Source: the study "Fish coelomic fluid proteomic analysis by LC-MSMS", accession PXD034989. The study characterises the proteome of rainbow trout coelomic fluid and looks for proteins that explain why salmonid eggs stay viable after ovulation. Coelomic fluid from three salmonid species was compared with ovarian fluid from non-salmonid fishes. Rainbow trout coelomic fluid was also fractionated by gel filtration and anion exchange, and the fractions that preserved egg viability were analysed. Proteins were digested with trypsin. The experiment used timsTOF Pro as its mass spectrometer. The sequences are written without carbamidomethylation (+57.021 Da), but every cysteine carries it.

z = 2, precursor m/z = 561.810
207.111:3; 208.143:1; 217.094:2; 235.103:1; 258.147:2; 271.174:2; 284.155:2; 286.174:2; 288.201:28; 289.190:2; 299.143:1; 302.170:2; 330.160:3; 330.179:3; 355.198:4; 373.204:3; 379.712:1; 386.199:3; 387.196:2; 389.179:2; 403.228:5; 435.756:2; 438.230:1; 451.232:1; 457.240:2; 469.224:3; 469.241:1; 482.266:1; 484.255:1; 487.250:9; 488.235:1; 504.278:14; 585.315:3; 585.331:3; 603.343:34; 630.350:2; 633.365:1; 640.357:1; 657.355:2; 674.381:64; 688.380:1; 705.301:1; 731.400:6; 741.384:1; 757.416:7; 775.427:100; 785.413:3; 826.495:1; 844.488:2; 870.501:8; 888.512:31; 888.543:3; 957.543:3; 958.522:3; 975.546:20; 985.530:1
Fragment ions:
* 288.201 = y2
* 403.228 = y3
* 504.278 = y4
* 603.343 = y5
* 674.381 = y6
* 775.427 = y7
* 888.512 = y8
* 975.546 = y9
* 271.174 = y2-NH3
* 386.199 = y3-NH3
* 487.250 = y4-NH3
* 585.331 = y5-H2O
* 657.355 = y6-NH3
* 757.416 = y7-H2O
* 870.501 = y8-H2O
* 435.756 = y8-H2O++
* 958.522 = y9-NH3
* 217.094 = b2-H2O
* 330.179 = b3-H2O
* 207.111 = a2
* 286.174 = internal-LTA
* 302.170 = internal-SLT
* 373.204 = internal-SLTA
Candidates: {"FSLTAVTDLR": "99%"}
Modified residues: none
Chemical formula: C50H83N13O16
Calculated monoisotopic mass: 1121.6081 Da
Share of listed intensity explained: 85%
Cleavages seen: 8 of 9
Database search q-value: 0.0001
Measured neutral mass: 1121.605 Da
Order not shown by the fragments: L9-R10